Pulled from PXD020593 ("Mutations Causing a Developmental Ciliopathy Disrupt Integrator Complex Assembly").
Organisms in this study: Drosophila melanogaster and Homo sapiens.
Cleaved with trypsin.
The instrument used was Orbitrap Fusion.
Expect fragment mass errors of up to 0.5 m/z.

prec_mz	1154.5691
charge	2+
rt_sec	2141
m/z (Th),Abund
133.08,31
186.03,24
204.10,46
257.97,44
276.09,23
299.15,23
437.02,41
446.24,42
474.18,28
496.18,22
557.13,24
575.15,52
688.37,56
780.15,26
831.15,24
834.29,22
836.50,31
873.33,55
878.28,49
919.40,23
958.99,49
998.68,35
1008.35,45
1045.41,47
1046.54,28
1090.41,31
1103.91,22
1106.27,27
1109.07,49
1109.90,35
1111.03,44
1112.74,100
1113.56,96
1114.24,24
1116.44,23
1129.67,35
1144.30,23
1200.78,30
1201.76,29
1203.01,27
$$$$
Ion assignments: y2 +GK = 204.10 | y4 +LE = 446.24 | y5 +E = 575.15 | y6 +I = 688.37 | y8 +GQ = 873.33 | b3 +GSM = 276.09 | y2-H2O = 186.03 | b3-H2O = 257.97
What it could be:
#1 GSMVNTMQISC(+57.02)LLGQIELEGK - very likely
PTMs: carbamidomethylation on C11
Precursor error: -1.6 ppm
Matched intensity: 23%
Backbone bonds with an ion: 6 of 20
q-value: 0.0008
Protein match: DNA-directed RNA polymerase I subunit RPA1 (RpI1, P91875)
Residues: 882-902
Order not fixed by the main ion series: G1-M3, V4-L13, G14-Q15, L18-E19, G20-K21